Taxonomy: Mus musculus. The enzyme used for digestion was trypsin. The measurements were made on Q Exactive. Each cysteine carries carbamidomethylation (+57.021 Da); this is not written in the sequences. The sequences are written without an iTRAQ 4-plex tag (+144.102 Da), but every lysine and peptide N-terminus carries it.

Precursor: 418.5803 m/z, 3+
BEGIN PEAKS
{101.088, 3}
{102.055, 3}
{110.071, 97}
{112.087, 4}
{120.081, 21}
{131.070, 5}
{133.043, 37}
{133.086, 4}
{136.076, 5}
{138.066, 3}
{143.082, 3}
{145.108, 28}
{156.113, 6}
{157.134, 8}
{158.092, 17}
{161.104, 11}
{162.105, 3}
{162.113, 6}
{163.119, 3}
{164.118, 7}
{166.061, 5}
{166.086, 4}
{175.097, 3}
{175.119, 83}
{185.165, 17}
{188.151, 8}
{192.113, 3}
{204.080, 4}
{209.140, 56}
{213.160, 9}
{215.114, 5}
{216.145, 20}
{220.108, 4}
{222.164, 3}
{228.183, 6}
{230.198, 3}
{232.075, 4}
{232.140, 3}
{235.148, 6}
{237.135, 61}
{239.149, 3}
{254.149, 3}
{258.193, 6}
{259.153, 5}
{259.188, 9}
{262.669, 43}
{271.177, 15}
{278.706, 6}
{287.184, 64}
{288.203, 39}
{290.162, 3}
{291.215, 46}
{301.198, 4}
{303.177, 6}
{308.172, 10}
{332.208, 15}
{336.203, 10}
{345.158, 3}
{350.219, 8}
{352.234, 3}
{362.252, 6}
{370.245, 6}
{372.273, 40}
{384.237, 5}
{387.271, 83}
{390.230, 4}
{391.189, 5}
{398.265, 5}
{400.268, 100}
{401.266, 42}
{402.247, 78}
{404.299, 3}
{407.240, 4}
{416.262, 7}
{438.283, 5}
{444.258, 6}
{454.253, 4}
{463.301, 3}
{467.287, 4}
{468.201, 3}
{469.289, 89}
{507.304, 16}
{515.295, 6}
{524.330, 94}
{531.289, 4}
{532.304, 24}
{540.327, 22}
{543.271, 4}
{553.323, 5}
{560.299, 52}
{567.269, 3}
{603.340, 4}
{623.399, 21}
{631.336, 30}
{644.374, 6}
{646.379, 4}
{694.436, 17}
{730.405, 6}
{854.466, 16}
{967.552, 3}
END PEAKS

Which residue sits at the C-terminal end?
Arginine, written R.

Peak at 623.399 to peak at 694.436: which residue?
The two peaks differ by 71.037; this matches alanine (A), residue mass 71.037.

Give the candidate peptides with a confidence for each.
AALCAVHVIR
Match probability: 0.99
Lower-ranked matches: n/a

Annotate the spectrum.
b3 (400.268) | immonium H (110.071) | y4 (524.330) | y1 (175.119) | y3 (387.271) | b2 (287.184) | internal-VH (237.135) | internal-VH-CO (209.140) | b4 (560.299) | y4++ (262.669) | a3 (372.273) | y2 (288.203) | immonium C(cam) (133.043) | b5 (631.336) | intact tag (145.108) | a4 (532.304) | y5 (623.399) | b1 (216.145) | internal-VI-CO (185.165) | y6 (694.436) | y1-NH3 (158.092) | y4-NH3 (507.304) | y7 (854.466) | y2-NH3 (271.177) | internal-VHV (336.203) | internal-AVH (308.172) | a2 (259.188) | internal-VI (213.160) | internal-HVI (350.219) | a1 (188.151) | y3-NH3 (370.245) | b6 (730.405) | immonium R-NH3 (112.087) | a5 (603.340) | internal-AVHV (407.240) | internal-CA (232.075) | internal-CA-CO (204.080) | internal-CAVH (468.201) | internal-ALC (345.158) | y8 (967.552)

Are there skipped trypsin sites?
Zero missed sites.

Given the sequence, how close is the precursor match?
theoretical_mz=418.5805; error=-0.4 ppm.

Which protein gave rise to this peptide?
AP-1 complex subunit gamma-1 (Ap1g1, P22892), residues 157 to 166.